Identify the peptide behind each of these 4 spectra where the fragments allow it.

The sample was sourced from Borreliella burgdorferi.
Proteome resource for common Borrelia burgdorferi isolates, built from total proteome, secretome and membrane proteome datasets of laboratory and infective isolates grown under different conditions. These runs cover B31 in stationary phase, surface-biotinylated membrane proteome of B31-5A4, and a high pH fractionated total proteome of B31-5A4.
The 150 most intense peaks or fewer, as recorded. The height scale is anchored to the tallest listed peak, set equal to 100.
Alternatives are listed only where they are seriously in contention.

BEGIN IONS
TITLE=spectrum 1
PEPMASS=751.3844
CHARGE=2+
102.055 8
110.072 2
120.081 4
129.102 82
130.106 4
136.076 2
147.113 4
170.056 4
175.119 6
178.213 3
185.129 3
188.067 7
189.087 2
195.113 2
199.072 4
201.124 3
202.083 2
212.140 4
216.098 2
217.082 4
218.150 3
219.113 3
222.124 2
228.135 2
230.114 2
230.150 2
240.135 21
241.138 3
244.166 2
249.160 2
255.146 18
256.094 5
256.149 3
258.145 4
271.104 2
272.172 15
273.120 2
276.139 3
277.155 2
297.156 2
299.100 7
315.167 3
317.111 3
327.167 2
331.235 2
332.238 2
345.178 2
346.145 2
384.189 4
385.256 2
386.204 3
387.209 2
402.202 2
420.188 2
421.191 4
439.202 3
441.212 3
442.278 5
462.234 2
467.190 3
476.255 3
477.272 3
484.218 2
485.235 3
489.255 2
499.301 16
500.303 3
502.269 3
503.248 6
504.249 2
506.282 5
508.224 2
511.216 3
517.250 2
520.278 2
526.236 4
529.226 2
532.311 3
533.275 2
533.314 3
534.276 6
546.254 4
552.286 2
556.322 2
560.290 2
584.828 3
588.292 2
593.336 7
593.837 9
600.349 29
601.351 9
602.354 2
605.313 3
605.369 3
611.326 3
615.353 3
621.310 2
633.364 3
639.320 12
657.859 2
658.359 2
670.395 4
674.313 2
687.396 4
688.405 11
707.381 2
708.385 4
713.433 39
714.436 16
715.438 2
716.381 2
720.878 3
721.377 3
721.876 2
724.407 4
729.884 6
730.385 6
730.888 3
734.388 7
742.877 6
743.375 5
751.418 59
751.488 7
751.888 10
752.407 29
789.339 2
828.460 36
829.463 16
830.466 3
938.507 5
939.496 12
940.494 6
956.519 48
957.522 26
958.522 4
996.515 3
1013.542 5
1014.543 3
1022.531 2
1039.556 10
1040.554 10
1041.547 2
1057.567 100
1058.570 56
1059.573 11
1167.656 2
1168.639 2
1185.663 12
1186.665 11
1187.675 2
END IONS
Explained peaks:
175.119: y1 +R
272.172: y2 +P
385.256: y3 +L
442.278: y4 +G
499.301: y5 +G
600.349: y6 +T
713.433: y7 +I
828.460: y8 +D
956.519: y9 +Q
1057.567: y10 +T
1185.663: y11 +K
593.336: y11^2+
657.859: y12^2+ +E
255.146: y2-17
938.507: y9-18
939.496: y9-17
1039.556: y10-18
520.278: y10-18^2+
1167.656: y11-18
1168.639: y11-17
189.087: SE-28 internal
199.072: SE-18 internal
212.140: KT-18 internal
216.098: TGG internal
217.082: SE internal
228.135: GGL internal
230.114: TQ internal
230.150: KT internal
240.135: EK-18 internal
258.145: EK internal
327.167: SEK-18 internal
345.178: SEK internal
102.055: Imm-E
241.138: EK-18 internal isotope
256.149: y2-17 isotope
500.303: y5 isotope
593.837: y11^2+ isotope
601.351: y6 isotope
602.354: y6 2nd isotope
658.359: y12^2+ isotope
714.436: y7 isotope
715.438: y7 2nd isotope
829.463: y8 isotope
830.466: y8 2nd isotope
940.494: y9-17 isotope
957.522: y9 isotope
958.522: y9 2nd isotope
1040.554: y10-18 isotope
1041.547: y10-18 2nd isotope
1058.570: y10 isotope
1059.573: y10 2nd isotope
1186.665: y11 isotope
1187.675: y11 2nd isotope
Likeliest peptide: [+42.0106]-GSEKTQDITGGLPR picked at isotope +1
Estimated probability: 0.90
Modified residues: acetylation on the N-terminus; Explained intensity: 56%; Residues whose order the peaks leave open: G1-S2

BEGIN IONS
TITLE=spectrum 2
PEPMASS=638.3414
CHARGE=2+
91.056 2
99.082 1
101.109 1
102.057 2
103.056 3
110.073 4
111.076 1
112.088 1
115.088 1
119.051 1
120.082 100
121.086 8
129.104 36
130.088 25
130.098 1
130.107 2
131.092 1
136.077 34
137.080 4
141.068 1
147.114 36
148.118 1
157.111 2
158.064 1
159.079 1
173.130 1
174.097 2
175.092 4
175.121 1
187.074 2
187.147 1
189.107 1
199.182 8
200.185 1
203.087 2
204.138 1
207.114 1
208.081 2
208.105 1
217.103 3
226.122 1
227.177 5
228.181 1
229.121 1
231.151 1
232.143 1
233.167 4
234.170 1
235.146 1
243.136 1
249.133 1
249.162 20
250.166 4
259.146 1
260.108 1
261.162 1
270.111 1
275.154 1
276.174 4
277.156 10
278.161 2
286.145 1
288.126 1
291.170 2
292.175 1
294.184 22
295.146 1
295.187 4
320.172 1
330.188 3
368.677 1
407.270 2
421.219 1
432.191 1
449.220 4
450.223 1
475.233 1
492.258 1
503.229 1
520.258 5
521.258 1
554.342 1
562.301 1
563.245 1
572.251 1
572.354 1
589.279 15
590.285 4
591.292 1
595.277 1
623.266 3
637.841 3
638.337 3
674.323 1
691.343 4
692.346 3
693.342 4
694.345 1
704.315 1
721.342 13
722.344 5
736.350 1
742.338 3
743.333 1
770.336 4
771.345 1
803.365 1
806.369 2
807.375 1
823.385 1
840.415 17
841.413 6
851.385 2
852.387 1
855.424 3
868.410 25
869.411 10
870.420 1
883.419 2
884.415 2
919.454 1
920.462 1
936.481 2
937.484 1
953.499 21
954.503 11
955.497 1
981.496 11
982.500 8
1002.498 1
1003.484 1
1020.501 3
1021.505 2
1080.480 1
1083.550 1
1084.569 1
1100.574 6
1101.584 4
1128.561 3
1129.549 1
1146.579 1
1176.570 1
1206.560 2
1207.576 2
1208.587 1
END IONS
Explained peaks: -
Likeliest peptide: none found

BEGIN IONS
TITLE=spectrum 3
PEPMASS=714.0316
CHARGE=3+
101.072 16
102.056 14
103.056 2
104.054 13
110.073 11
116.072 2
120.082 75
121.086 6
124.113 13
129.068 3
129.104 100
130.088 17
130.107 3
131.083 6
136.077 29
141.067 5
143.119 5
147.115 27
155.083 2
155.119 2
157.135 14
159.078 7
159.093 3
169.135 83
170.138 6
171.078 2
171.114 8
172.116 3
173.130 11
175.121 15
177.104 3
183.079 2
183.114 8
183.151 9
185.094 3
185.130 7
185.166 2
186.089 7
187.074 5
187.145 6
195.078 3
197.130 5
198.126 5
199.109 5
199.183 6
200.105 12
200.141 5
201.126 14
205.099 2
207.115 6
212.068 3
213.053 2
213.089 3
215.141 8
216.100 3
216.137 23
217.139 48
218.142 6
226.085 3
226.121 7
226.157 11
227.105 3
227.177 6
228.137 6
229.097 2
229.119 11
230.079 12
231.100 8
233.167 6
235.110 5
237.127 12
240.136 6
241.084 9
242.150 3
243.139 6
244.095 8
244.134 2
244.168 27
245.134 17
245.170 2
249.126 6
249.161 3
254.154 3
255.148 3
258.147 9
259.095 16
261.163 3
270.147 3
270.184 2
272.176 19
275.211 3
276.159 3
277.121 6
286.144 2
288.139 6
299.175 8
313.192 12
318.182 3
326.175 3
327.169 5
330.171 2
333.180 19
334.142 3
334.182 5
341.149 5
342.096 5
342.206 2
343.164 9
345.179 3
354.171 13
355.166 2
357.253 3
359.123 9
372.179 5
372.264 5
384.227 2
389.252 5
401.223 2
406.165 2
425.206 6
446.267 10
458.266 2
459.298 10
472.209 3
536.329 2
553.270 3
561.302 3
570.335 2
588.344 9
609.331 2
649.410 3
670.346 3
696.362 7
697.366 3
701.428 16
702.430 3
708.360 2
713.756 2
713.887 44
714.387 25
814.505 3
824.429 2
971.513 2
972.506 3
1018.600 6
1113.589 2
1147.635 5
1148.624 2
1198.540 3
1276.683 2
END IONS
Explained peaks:
147.115: y1 +K
244.168: y2 +P
372.264: y3 +K
459.298: y4 +S
588.344: y5 +E
701.428: y6 +L
814.505: y7 +I
1018.600: y9 +GF
1147.635: y10 +E
1276.683: y11 +E
245.134: b2 +LM
129.104: y1-18
130.088: y1-17
226.157: y2-18
570.335: y5-18
342.206: y6-18^2+
217.139: a2
313.192: SKP internal
318.182: GFI internal
327.169: ESK-18 internal
330.171: LES internal
334.142: EGF internal
343.164: LDN internal
345.179: ESK internal
359.123: DNE internal
406.165: EFE internal
458.266: LESK internal
472.209: LDNE internal
102.056: Imm-E
104.054: Imm-M
120.082: Imm-F
121.086: Imm-F isotope
130.107: y1-18 isotope
218.142: a2 isotope
245.170: y2 isotope
702.430: y6 isotope
1148.624: y10 isotope
Likeliest peptide: LMLDNEFEEGFILESKPK picked at isotope +1
Estimated probability: 0.60
Also possible: LMLDN[+0.9840]EFEEGFILESKPK, probability 0.25
Either deamidation, or the instrument picked a heavier isotope.

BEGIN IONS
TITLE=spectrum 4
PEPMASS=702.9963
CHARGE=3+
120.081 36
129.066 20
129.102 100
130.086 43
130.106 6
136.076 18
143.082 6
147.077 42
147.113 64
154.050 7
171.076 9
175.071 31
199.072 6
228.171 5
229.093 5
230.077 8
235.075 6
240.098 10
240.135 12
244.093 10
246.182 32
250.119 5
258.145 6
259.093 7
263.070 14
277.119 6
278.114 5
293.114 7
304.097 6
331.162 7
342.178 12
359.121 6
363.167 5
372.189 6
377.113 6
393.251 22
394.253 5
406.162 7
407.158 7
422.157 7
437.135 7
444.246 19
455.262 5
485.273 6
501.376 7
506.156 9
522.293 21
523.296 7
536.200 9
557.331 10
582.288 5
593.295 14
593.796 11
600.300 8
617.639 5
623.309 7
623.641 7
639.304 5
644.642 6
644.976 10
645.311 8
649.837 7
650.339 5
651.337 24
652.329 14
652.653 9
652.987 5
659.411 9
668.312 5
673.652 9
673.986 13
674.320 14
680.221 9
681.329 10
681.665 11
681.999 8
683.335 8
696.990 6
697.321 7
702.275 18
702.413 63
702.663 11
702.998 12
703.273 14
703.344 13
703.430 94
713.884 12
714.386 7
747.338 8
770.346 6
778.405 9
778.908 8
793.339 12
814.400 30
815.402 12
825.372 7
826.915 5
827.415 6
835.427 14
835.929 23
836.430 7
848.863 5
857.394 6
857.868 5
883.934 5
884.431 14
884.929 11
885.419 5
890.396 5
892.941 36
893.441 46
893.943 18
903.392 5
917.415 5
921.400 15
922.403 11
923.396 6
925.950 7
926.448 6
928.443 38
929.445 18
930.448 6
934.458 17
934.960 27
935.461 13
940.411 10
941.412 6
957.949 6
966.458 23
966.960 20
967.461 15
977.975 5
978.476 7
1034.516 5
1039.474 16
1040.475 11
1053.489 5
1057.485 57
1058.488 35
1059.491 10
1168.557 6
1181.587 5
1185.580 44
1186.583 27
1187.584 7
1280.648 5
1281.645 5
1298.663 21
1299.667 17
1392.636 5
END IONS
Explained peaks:
147.113: y1 +K
246.182: y2 +V
393.251: y3 +F
522.293: y4 +E
651.337: y5 +E
814.400: y6 +Y
928.443: y7 +N
1057.485: y8 +E
1185.580: y9 +K
593.295: y9^2+
1298.663: y10 +I
649.837: y10^2+
713.884: y11^2+ +K
778.405: y12^2+ +E
835.427: y13^2+ +N
892.941: y14^2+ +D
966.458: y15^2+ +M[+15.9949]
644.642: y15^3+
673.652: y16^3+ +S
175.071: b2 +SS
437.135: b4 +M[+15.9949]D
680.221: b6 +NE
921.400: b8 +KI
129.102: y1-18
130.086: y1-17
228.171: y2-18
1039.474: y8-18
1168.557: y9-17
1280.648: y10-18
1281.645: y10-17
826.915: y13-17^2+
883.934: y14-18^2+
884.431: y14-17^2+
934.458: y15-64^2+
957.949: y15-17^2+
304.097: b3-18
857.394: b8-64
903.392: b8-18
848.863: b14-17^2+
147.077: a2
681.329: parent-64^3+
696.990: parent-17^3+
702.663: parent^3+
1053.489: parent^2+
230.077: DN internal
235.075: SM[+15.9949] internal
240.135: EK-18 internal
244.093: NE internal
250.119: NY-28 internal
258.145: EK internal
259.093: EE internal
263.070: M[+15.9949]D internal
277.119: EF internal
278.114: NY internal
293.114: YE internal
359.121: DNE internal
372.189: NEK internal
377.113: M[+15.9949]DN internal
406.162: EEF internal
407.158: ENY internal
422.157: YEE internal
485.273: NEKI internal
506.156: M[+15.9949]DNE internal
536.200: ENYE internal
120.081: Imm-F
136.076: Imm-Y
130.106: y1-18 isotope
394.253: y3 isotope
523.296: y4 isotope
593.796: y9^2+ isotope
644.976: y15^3+ isotope
645.311: y15^3+ 2nd isotope
650.339: y10^2+ isotope
652.329: y5 isotope
673.986: y16^3+ isotope
674.320: y16^3+ 2nd isotope
681.665: parent-64^3+ isotope
681.999: parent-64^3+ 2nd isotope
697.321: parent-17^3+ isotope
702.998: parent^3+ isotope
703.344: parent^3+ 2nd isotope
714.386: y11^2+ isotope
778.908: y12^2+ isotope
815.402: y6 isotope
827.415: y13-17^2+ isotope
835.929: y13^2+ isotope
836.430: y13^2+ 2nd isotope
884.929: y14-17^2+ isotope
885.419: y14-17^2+ 2nd isotope
893.441: y14^2+ isotope
893.943: y14^2+ 2nd isotope
922.403: b8 isotope
923.396: b8 2nd isotope
929.445: y7 isotope
930.448: y7 2nd isotope
934.960: y15-64^2+ isotope
935.461: y15-64^2+ 2nd isotope
966.960: y15^2+ isotope
967.461: y15^2+ 2nd isotope
1040.475: y8-18 isotope
1058.488: y8 isotope
1059.491: y8 2nd isotope
1186.583: y9 isotope
1187.584: y9 2nd isotope
1299.667: y10 isotope
Likeliest peptide: SSM[+15.9949]DNEKIKENYEEFVK picked at isotope +1
Estimated probability: 0.99
Modified residues: oxidation on M3; Explained intensity: 76%; Residues whose order the peaks leave open: none